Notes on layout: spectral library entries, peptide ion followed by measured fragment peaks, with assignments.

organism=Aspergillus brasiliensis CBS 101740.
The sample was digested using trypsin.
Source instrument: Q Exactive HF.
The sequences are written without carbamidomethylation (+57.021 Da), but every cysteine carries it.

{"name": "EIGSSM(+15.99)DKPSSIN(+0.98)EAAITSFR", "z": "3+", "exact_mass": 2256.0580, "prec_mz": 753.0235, "x": [173.129,175.119,188.116,192.076,197.128,209.104,214.119,215.139,217.082,225.123,243.133,245.076,249.160,272.123,277.153,316.114,322.188,361.118,368.206,369.177,393.222,409.219,420.179,438.204,448.229,493.239,494.156,508.250,510.268,565.218,582.268,607.319,623.349,630.345,694.387,695.379,717.850,735.416,765.425,850.438,851.452,894.469,896.454,903.956,904.436,921.470,923.475,936.432,968.989,975.966,991.461,1007.972,1008.479,1009.496,1025.017,1135.479,1157.541,1164.597,1221.610,1335.637,1336.657,1392.717,1393.700,1434.707], "y": [7.2,17.2,4.8,12.5,20.0,45.3,4.9,100.0,7.6,14.6,8.8,8.9,15.1,5.6,13.0,5.9,25.0,5.3,5.1,8.3,10.7,9.4,5.8,4.8,5.1,6.7,6.8,7.6,40.3,5.3,5.7,13.5,35.5,5.7,51.8,14.9,7.0,9.3,56.5,10.4,5.9,34.9,5.5,7.1,6.1,18.2,4.7,6.5,5.9,17.4,6.2,24.0,33.3,77.4,6.7,5.2,5.9,7.4,17.5,15.0,7.0,6.2,45.6,6.8], "assignment": ["","y1","","","","","","a2","int N(+0.98)E-CO","b2-H2O","b2","int N(+0.98)E","","int PSS","","int N(+0.98)EA","y2","","","b4-H2O","","y3","","","","y4-NH3","","","y4","","","","y5","","y6","","","","y7","","","y8","","","","","","","","","","y19 2+","y19 2+ M+1","y9","","","","","","","","","y13",""]}
Assignment confidence: confident